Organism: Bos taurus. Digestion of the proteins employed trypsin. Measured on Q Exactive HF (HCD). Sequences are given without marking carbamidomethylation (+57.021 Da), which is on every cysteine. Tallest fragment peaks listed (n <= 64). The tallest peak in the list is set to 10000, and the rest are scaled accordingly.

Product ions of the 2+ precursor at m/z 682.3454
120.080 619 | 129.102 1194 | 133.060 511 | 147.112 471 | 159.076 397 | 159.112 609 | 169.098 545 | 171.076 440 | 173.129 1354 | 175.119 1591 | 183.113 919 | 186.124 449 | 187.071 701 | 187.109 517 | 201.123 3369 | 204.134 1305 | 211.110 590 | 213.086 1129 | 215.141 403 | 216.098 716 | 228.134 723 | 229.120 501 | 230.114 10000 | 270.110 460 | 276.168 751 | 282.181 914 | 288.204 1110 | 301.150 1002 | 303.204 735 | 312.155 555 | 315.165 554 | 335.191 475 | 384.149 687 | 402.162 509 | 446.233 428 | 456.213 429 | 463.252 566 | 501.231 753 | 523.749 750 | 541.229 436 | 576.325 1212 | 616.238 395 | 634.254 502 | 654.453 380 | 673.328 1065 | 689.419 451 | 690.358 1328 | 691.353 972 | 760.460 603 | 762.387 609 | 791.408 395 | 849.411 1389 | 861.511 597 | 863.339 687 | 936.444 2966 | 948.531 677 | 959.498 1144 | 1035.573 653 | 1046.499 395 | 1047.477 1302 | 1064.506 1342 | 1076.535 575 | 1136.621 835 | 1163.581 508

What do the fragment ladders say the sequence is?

With a charge of 2+, the precursor at m/z 682.3454 amounts to 1362.676 Da as a neutral molecule.

Start at 19.018 (water plus a proton) and follow the y series from the C-terminus:
y1 147.112: +128.094 = K
y2 204.134: +57.022 = G
y3 303.204: +99.070 = V
y5 576.325: +273.121 = a mass that would fit C(+57.02) + L/I, or S + W
y6 691.353: +115.028 = D
y7 762.387: +71.034 = A
y8 849.411: +87.024 = S
y9 936.444: +87.033 = S
y10 1064.506: +128.062 = Q
y11 1163.581: +99.075 = V
MH+ - last y ion: 200.10 = a mass that would fit L/I + S, or T + V

What the steps support is [200.10]VQSSAD[273.121]VGK; they leave the rest open.

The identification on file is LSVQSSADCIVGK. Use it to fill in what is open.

200.10 = LS (calculated 200.116)
273.121 = C[+57.0215]I (calculated 273.115)
Calculated mass 1362.681 Da; observed 1362.676 Da.

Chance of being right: 0.99
Interpreted peaks: b2 201.123; y9 936.444; y8 849.411; a2 173.129; y10 1064.506; y2 204.134; y10-NH3 1047.477; y5 576.325; y1-H2O 129.102; y6-H2O 673.328; y6 691.353; b2-H2O 183.113; b3-H2O 282.181; y10-H2O++ 523.749; y3 303.204; y7 762.387; int(SVQ) 315.165; y2-NH3 187.109; y11 1163.581; y1 147.112; y2-H2O 186.124; y10-H2O 1046.499
Likely interfering peptide: EVTSSTALIQTSK, 2+, precursor 682.87. Ions: b2 229.120; y3 335.191; y4 463.252; y6 689.419; y7 760.460; y8 861.511; y9 948.531; y10 1035.573; y11 1136.621